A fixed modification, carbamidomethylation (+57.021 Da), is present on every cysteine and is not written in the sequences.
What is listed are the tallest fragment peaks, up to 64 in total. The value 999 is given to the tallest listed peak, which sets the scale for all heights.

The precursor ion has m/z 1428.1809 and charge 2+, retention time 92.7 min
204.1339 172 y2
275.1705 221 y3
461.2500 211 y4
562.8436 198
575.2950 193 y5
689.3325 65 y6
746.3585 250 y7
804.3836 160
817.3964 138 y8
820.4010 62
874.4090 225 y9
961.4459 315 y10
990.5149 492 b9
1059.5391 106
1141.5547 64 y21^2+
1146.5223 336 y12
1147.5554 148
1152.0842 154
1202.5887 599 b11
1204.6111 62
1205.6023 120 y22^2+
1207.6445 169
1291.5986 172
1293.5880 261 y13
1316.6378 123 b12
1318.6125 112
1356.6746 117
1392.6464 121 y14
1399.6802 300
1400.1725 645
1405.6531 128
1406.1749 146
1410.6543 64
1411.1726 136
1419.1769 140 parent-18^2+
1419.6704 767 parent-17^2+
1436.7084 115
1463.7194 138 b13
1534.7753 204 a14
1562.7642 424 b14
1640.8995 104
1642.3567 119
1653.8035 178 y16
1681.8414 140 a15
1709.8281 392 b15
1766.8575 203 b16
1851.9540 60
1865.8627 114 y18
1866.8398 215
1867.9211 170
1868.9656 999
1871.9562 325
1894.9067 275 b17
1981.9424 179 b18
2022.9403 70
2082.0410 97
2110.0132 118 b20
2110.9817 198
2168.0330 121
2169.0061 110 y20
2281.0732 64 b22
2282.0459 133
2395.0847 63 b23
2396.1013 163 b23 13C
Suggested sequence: SGPFGQIFRPDNFVFGQSGAGNNWAKG, probability 99%
Chemical formula: C130H183N37O37
Monoisotopic mass: 2854.3576 Da
Error: -3.6 ppm
Neutral mass: 2854.347 Da
Order not fixed by the main ion series: S1-G5, F8-R9, P10-D11, K26-G27

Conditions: Species sampled: Homo sapiens. Conditions of this sample: strain: NB4; material: cells; medium: RPMI-1640; method: label-free nanoLC-MS/MS, Q Exactive, Top10 HCD. Fragmentation: HCD.